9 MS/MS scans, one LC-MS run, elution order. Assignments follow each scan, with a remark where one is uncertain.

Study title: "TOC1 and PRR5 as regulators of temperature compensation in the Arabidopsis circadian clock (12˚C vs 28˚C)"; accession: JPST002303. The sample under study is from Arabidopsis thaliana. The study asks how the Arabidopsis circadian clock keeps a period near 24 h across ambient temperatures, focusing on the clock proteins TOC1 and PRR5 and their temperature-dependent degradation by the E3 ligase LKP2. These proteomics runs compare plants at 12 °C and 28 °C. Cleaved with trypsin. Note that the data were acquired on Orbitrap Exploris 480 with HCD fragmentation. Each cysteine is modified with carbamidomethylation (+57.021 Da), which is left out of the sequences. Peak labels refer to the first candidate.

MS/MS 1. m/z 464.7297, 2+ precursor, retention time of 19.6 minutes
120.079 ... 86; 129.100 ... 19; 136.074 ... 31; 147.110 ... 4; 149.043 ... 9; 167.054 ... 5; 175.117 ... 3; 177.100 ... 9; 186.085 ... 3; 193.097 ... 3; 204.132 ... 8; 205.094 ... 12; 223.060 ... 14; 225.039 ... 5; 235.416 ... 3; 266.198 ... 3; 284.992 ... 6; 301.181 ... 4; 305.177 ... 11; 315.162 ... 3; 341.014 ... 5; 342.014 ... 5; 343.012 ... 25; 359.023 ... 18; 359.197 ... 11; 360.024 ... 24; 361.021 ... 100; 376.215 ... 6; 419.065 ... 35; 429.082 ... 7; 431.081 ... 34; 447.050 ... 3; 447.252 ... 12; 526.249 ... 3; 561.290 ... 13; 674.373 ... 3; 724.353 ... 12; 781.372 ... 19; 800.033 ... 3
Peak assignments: 147.110 y_1 +K, 204.132 y_2 +G, 305.177 y_3 +T, 376.215 y_4 +A, 447.252 y_5 +A, 561.290 y_6 +N, 724.353 y_7 +Y, 781.372 y_8 +G, 205.094 b_2 +FG, 129.100 y_1-H2O, 177.100 a_2, 186.085 internal-NA, 120.079 imm(F), 136.074 imm(Y)
What it could be:
#1 FGYNAATGK (99%)
Chemical formula: C42H61N11O13

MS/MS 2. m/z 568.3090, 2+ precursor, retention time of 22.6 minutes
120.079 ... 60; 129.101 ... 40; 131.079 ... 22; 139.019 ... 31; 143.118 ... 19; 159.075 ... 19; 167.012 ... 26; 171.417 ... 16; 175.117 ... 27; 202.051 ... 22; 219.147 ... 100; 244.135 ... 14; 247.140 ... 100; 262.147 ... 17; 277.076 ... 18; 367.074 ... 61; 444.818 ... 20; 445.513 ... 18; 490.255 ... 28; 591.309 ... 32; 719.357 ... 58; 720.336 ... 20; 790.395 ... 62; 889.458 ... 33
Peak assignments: 490.255 y_5, 719.357 y_8 +GAT, 790.395 y_9 +A, 889.458 y_10 +V, 247.140 b_2 +VF, 129.101 y_1-H2O, 219.147 a_2, 131.079 internal-TG-CO, 159.075 internal-TG, 120.079 imm(F)
What it could be:
#1 VFVAGATGQTGK (90%)
Chemical formula: C50H82N14O16

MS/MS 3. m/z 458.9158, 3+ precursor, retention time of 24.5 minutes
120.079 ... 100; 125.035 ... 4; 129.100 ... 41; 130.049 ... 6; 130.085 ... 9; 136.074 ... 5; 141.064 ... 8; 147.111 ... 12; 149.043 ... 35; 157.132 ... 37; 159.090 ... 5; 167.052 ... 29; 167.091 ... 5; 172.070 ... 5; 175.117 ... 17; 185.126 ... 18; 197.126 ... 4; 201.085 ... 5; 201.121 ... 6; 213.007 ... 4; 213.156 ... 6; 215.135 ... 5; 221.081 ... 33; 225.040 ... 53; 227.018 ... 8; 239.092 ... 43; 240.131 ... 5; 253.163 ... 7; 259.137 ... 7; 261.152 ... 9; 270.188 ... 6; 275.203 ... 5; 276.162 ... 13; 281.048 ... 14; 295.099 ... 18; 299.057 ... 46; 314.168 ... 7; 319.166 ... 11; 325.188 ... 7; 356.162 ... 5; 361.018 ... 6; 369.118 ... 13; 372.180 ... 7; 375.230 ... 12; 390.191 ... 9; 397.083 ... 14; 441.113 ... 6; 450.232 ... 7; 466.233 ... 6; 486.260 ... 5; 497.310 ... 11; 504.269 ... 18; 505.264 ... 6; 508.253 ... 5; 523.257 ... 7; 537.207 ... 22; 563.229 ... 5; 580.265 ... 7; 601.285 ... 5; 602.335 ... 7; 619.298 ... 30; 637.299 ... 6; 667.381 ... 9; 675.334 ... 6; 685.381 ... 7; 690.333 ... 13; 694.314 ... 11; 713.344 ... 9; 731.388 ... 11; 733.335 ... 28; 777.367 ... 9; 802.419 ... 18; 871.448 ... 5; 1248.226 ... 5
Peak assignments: 175.117 y_1 +R, 276.162 y_2 +T, 375.230 y_3 +V, 504.269 y_4 +E, 619.298 y_5 +D, 690.333 y_6 +A, 777.367 y_7 +S, 270.188 b_2 +IR, 497.310 b_4 +VQ, 685.381 b_6 +TS, 871.448 b_8 +AD, 259.137 y_2-NH3, 486.260 y_4-H2O, 601.285 y_5-H2O, 253.163 b_2-NH3, 667.381 b_6-H2O
What it could be:
#1 IRVQTSADEVTR (99%)
Chemical formula: C56H99N19O21

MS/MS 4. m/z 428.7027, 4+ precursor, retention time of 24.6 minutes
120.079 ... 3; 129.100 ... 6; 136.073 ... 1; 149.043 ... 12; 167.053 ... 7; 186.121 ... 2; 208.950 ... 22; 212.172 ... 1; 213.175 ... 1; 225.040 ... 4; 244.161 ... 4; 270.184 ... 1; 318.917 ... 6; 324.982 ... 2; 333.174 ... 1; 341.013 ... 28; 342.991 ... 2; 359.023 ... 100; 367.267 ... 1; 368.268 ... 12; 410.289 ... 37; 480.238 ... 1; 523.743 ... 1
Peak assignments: 333.174 y_3 +GKE, 480.238 y_4 +F, 186.121 b_3++ +KLE, 523.743 b_9++, 120.079 imm(F), 136.073 imm(Y)
What it could be:
#1 KLESSSHYNADFGKE (90%)
Chemical formula: C74H110N20O27

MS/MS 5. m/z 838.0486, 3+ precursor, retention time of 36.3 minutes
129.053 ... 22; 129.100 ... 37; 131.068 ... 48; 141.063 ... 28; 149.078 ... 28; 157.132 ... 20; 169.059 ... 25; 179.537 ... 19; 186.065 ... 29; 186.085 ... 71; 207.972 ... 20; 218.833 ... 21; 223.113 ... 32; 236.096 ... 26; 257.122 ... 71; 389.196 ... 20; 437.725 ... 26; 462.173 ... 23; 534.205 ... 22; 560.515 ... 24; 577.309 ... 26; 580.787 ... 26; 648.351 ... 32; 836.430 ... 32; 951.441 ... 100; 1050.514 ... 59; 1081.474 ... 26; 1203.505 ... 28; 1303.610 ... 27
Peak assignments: 577.309 y_5, 648.351 y_6 +A, 836.430 y_8 +ST, 951.441 y_9 +D, 1050.514 y_10 +V, 186.085 b_2 +AN, 257.122 b_3 +A, 1203.505 b_12, 129.100 y_1-H2O, 580.787 y_11-H2O++, 169.059 b_2-NH3
What it could be:
#1 ANAASDEKEAESMQVDSTATTVEK (90%)
Chemical formula: C100H166N28O45S

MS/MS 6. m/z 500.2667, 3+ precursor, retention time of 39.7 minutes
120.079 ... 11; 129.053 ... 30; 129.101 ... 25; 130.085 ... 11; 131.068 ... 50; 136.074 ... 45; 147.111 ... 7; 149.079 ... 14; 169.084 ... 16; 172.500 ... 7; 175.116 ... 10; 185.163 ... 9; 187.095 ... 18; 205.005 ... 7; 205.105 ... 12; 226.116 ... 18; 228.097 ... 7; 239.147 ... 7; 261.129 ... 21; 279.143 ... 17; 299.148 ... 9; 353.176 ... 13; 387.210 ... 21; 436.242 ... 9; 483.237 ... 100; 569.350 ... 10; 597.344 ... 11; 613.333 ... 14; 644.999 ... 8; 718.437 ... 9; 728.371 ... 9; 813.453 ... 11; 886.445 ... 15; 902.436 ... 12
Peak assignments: 175.116 y_1 +R, 613.333 y_5, 728.371 y_6 +D, 902.436 y_8 +SS, 387.210 b_3 +VRM, 597.344 b_5 +PI, 886.445 b_8 +SSD, 483.237 y_4-NH3, 239.147 b_2-NH3, 120.079 b_2-NH3++, 569.350 a_5
What it could be:
#1 VRMPISSDLNNPR (90%)
Chemical formula: C62H107N21O20S

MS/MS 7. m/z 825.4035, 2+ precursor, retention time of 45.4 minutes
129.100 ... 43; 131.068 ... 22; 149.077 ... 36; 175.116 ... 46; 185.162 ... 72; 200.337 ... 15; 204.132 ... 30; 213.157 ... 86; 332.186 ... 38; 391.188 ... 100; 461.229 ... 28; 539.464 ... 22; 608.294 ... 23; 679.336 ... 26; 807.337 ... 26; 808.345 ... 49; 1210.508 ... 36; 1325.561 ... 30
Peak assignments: 204.132 y_2 +GK, 332.186 y_4 +GA, 461.229 y_5 +E, 608.294 y_6 +F, 679.336 y_7 +A, 1210.508 y_11, 213.157 b_2 +VL, 129.100 y_1-H2O, 185.162 a_2
What it could be:
#1 VLLNNCQEAFEGAGK (90%)
Chemical formula: C70H112N20O24S

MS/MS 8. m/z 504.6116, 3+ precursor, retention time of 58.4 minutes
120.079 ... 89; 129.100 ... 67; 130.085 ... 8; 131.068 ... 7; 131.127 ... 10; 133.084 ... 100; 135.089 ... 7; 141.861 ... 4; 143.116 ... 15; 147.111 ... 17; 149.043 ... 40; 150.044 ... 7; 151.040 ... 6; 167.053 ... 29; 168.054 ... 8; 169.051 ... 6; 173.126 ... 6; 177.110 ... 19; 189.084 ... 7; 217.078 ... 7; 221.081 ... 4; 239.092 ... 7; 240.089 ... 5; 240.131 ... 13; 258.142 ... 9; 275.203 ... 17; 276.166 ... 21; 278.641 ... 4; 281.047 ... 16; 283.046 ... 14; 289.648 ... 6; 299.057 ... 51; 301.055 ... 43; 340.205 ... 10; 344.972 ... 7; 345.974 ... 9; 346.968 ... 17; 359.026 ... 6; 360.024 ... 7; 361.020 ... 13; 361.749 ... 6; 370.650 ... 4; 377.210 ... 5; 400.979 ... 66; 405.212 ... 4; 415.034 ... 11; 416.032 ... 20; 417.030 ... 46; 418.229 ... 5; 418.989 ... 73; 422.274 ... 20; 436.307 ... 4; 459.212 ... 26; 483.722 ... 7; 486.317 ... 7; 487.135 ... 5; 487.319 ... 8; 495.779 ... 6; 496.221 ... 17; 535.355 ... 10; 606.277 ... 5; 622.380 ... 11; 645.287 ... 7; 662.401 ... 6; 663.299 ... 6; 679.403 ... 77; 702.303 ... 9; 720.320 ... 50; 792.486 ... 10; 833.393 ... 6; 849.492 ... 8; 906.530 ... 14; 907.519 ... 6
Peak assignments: 147.111 y_1 +K, 275.203 y_2 +K, 422.274 y_3 +F, 535.355 y_4 +L, 622.380 y_5 +S, 679.403 y_6 +G, 340.205 y_6++, 792.486 y_7 +L, 849.492 y_8 +G, 906.530 y_9 +G, 459.212 b_5, 606.277 b_6 +F, 663.299 b_7 +G, 720.320 b_8 +G, 833.393 b_9 +L, 129.100 y_1-H2O, 130.085 y_1-NH3, 645.287 b_7-H2O, 702.303 b_8-H2O, 240.131 internal-LGS-H2O, 258.142 internal-LGS, 120.079 imm(F)
What it could be:
#1 KSEGGFGGLGSLFKK (98%)
Chemical formula: C69H110N18O20

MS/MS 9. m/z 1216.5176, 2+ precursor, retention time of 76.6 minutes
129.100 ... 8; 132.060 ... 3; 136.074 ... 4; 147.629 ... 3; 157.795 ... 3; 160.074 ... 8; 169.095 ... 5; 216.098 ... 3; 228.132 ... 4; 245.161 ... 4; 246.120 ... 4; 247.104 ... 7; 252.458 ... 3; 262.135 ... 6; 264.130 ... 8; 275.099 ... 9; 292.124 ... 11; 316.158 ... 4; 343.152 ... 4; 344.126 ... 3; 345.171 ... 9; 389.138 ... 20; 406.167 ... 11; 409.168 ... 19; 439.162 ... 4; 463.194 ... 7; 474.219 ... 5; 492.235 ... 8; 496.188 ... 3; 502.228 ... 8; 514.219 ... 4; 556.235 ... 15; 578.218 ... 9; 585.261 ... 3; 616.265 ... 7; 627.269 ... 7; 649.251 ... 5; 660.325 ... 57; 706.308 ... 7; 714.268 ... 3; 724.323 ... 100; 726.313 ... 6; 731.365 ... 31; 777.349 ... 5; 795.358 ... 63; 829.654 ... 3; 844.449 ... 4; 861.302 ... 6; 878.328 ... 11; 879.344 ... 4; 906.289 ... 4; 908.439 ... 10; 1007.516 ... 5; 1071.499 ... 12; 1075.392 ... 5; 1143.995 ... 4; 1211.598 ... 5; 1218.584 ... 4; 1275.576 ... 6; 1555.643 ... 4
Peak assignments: 908.439 y_7, 724.323 b_5, 660.325 b_5-CH4SO, 706.308 b_5-H2O, 136.074 imm(Y)
What it could be:
#1 RCM[Oxidation]IFDCQMHEKYEPESR (35%)
#2 RCMIFDCQM[Oxidation]HEKYEPESR (20%)
The peaks do not settle the modification site.